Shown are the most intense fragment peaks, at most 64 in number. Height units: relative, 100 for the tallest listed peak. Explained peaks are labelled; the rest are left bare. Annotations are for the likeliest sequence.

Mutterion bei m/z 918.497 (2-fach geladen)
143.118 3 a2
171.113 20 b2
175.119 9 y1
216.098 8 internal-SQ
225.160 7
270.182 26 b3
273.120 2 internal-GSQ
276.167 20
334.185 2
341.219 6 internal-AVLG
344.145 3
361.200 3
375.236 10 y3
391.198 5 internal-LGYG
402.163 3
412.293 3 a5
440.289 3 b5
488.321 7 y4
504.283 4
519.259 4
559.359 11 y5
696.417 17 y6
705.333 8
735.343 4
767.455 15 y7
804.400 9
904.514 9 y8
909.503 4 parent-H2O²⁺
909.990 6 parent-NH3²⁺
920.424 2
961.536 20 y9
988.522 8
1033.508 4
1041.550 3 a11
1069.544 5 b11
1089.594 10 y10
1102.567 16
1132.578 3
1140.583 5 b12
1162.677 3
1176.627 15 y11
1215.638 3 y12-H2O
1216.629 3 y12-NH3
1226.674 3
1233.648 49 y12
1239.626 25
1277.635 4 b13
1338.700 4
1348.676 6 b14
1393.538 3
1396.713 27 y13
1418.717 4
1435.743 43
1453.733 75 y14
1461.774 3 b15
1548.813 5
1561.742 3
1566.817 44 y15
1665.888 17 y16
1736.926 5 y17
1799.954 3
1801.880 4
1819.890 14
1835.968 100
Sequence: VAVLGYGSQGHAHALSLR
Probability correct: 99%
Competing matches: n/a
Calculated mass: 1834.9802 Da
Source protein: Ketol-acid reductoisomerase (NADP(+)) (ilvC, A0ABY3YYL1)
Position in protein: 20-37
Protein's organism: Streptomyces rimosus
Measured neutral mass: 1834.979 Da

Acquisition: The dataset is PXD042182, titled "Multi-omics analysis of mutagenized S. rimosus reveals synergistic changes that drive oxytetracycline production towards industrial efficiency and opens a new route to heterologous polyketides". The sample was prepared from Streptomyces rimosus subsp. rimosus. Experimental condition: material: cells. The proteins were cleaved with trypsin. What were the spectra measured on? Q Exactive HF. Fragments with a clear isotope pattern were recalculated as singly charged ions.